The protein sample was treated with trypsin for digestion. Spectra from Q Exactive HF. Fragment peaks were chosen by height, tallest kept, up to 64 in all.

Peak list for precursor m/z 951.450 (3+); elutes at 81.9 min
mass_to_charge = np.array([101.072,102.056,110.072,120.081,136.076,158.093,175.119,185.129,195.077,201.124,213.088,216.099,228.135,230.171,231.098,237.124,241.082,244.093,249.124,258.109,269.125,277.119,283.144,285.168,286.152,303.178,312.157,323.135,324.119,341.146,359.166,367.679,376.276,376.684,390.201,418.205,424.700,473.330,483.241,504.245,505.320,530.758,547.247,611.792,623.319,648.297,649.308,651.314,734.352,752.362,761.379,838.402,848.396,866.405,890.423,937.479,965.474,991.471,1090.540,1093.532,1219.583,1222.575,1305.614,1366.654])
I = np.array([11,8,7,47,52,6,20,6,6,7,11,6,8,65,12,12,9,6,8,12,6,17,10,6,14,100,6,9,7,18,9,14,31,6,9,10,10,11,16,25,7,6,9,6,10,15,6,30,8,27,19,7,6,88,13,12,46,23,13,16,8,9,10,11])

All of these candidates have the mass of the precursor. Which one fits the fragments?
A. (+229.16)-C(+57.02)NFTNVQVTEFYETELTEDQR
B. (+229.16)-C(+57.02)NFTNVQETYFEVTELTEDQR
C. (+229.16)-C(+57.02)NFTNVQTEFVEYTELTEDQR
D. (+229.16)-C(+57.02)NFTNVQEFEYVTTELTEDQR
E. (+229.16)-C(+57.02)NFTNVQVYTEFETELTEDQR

Answer: B ((+229.16)-C(+57.02)NFTNVQETYFEVTELTEDQR). b and y ion matches: 15 for A, 19 for B, 15 for C, 16 for D and 15 for E.

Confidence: 99%
Peak annotations: 175.119: y1+ +R, 303.178: y2+ +Q, 418.205: y3+ +D, 547.247: y4+ +E, 648.297: y5+ +T, 761.379: y6+ +L, 890.423: y7+ +E, 991.471: y8+ +T, 1090.540: y9+ +V, 1219.583: y10+ +E, 1366.654: y11+ +F, 390.201: b1+ +(+229.16)-C(+57.02), 504.245: b2+ +N, 651.314: b3+ +F, 752.362: b4+ +T, 866.405: b5+ +N, 965.474: b6+ +V, 1093.532: b7+ +Q, 1222.575: b8+ +E, 158.093: y1-NH3+, 285.168: y2-H2O+, 286.152: y2-NH3+, 734.352: b4-H2O+, 848.396: b5-H2O+, 1305.614: b9-H2O+, 623.319: a3+, 937.479: a6+, 201.124: internal VT, 213.088: internal ET-H2O, 216.099: internal TN, 228.135: internal VQ, 231.098: internal ET, 244.093: internal DQ, 249.124: internal FT, 258.109: internal QE, 277.119: internal FE, 101.072: imm. Q, 102.056: imm. E, 120.081: imm. F, 136.076: imm. Y, 230.171: cleaved tag